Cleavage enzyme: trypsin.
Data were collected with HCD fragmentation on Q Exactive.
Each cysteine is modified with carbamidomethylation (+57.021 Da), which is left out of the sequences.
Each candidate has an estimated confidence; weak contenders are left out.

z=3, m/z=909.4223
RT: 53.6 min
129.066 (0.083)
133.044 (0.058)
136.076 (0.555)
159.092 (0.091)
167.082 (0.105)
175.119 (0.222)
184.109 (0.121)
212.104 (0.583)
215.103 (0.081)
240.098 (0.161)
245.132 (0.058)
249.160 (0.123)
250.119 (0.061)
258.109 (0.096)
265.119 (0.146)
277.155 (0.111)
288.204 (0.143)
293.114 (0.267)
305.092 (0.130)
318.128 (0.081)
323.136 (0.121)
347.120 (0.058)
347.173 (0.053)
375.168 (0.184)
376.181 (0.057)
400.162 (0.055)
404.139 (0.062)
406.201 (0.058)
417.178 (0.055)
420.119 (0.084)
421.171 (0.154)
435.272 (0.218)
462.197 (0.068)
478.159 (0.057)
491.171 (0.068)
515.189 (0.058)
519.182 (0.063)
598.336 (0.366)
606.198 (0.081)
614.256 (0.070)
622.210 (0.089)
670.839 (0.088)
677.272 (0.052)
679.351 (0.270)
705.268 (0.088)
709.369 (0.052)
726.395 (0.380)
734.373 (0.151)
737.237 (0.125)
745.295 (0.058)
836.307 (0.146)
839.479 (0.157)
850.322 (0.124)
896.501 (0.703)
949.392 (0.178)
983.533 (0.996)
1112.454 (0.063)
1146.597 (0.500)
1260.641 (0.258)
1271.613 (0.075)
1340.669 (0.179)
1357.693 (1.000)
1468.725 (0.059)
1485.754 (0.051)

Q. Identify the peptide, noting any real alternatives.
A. VDSGCWMLYEQPNYSGLQYFLR (99%)

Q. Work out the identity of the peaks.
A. {"y1 +R": 175.119, "y2 +L": 288.204, "y3 +F": 435.272, "y4 +Y": 598.336, "y5 +Q": 726.395, "y6 +L": 839.479, "y7 +G": 896.501, "y8 +S": 983.533, "y9 +Y": 1146.597, "y10 +N": 1260.641, "y11 +P": 1357.693, "y11^2+": 679.351, "y12 +Q": 1485.754, "b2 +VD": 215.103, "b6": 705.268, "b7 +M": 836.307, "b8 +L": 949.392, "b9 +Y": 1112.454, "y5-NH3": 709.369, "y11-NH3": 1340.669, "y11-NH3^2+": 670.839, "y12-NH3": 1468.725, "y12-H2O^2+": 734.373, "a6": 677.272, "int(PN-CO)": 184.109, "int(PN)": 212.104, "int(EQ-H2O)": 240.098, "int(ML)": 245.132, "int(LY-CO)": 249.160, "int(EQ)": 258.109, "int(YE-CO)": 265.119, "int(LY)": 277.155, "int(YE)": 293.114, "int(SGC)": 305.092, "int(WM)": 318.128, "int(CW)": 347.120, "int(PNY)": 375.168, "int(GCW)": 404.139, "int(LYE)": 406.201, "int(DSGC)": 420.119, "int(YEQ)": 421.171, "int(PNYS)": 462.197, "int(CWM)": 478.159, "int(SGCW)": 491.171, "immonium C(cam)": 133.044, "immonium Y": 136.076, "immonium W": 159.092}

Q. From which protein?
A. Gamma-crystallin D (CRYGD, P07320), residues 38 to 59.